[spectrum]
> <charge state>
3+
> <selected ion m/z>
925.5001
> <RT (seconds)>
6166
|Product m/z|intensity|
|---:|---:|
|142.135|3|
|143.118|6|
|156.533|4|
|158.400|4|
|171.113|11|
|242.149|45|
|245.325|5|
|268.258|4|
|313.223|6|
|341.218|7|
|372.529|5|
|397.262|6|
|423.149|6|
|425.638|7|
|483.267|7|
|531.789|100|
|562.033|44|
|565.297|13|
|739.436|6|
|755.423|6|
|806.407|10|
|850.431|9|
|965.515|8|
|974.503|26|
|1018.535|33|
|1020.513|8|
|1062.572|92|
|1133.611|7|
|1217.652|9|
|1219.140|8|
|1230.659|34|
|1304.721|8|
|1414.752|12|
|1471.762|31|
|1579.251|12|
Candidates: {"GLAVPSTLPAGPEIGPSPAPPYGLFVGGR": "probable"}
Modified residues: none; Elemental formula: C129H200N32O36; Calculated mass: 2773.4803 Da; Matched intensity: 71%; Bonds covered: 10 of 28; Protein: Aldehyde dehydrogenase family 16 member A1 (ALDH16A1, Q8IZ83); Protein's organism: Homo sapiens; Observed mass: 2773.478 Da; Residues whose order the peaks leave open: G1-L2, P5-L8, P9-I14, P16-S17, P21-R29
Ions assigned:
965.515 y9
483.267 y9++
1062.572 y10
531.789 y10++
1133.611 y11
1230.659 y12
1414.752 y14
1471.762 y15
1018.535 y21++
1217.652 y25++
171.113 b2
242.149 b3
341.218 b4
739.436 b8
143.118 a2
313.223 a4
565.297 int. PAGPEI

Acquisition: Sample from Homo sapiens. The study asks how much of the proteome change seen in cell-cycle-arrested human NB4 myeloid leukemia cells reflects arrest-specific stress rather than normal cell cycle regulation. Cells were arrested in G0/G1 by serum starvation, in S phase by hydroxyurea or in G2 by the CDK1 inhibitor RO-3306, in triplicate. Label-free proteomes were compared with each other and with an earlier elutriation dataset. Experimental condition: strain: NB4; material: cells; medium: RPMI-1640; method: label-free nanoLC-MS/MS, Q Exactive, Top10 HCD. These are HCD spectra.